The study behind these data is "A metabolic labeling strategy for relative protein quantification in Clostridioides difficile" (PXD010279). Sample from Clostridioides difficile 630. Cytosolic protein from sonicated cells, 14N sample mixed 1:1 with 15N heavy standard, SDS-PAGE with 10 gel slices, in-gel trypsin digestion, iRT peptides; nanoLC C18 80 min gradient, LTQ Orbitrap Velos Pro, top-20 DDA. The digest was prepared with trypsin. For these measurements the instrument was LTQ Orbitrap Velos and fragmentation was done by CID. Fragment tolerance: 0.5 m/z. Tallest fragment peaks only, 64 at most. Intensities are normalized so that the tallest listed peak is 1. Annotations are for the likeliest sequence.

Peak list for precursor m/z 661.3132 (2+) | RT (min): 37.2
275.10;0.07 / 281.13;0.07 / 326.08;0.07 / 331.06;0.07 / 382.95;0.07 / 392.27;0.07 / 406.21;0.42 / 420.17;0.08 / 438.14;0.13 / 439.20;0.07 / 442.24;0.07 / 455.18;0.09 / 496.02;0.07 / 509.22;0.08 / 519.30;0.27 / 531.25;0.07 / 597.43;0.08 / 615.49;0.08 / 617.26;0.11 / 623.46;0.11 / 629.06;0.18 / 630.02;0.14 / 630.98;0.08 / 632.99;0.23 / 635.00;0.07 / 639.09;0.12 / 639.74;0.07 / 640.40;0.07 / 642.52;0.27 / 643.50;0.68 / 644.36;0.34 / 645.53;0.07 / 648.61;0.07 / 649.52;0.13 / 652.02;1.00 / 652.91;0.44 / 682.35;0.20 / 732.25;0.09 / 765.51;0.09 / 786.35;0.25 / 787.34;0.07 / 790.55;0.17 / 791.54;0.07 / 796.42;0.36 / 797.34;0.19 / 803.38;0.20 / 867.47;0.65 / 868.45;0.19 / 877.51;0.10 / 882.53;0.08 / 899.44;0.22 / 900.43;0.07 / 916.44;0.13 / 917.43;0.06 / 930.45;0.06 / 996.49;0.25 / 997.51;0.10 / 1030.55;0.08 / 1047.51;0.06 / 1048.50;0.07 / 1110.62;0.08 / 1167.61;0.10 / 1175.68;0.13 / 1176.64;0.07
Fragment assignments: 275.10: y2 +QK; 406.21: y3 +M; 519.30: y4 +I; 682.35: y5 +Y; 796.42: y6 +N; 867.47: y7 +A; 996.49: y8 +E; 1110.62: y9 +N; 1167.61: y10 +G; 632.99: y11(2+) +P; 326.08: b4; 455.18: b5 +E; 640.40: b7 +AN; 803.38: b8 +Y; 916.44: b9 +I; 1047.51: b10 +M; 1175.68: b11 +Q; 438.14: b5-NH3; 509.22: b6-NH3; 786.35: b8-NH3; 899.44: b9-NH3; 652.02: p-H2O(2+); 787.34: b8-NH3 13C; 797.34: y6 13C; 868.45: y7 13C; 900.43: b9-NH3 13C; 917.43: b9 13C; 997.51: y8 13C; 1176.64: b11 13C
Best match: GPGNEANYIMQK [99%]
Formula: C56H88N16O19S | Mass error: -1.0 ppm | Intensity explained: 56% | Bonds covered: 11 of 11 | Protein's organism: Clostridioides difficile | Precursor neutral mass: 1320.612 Da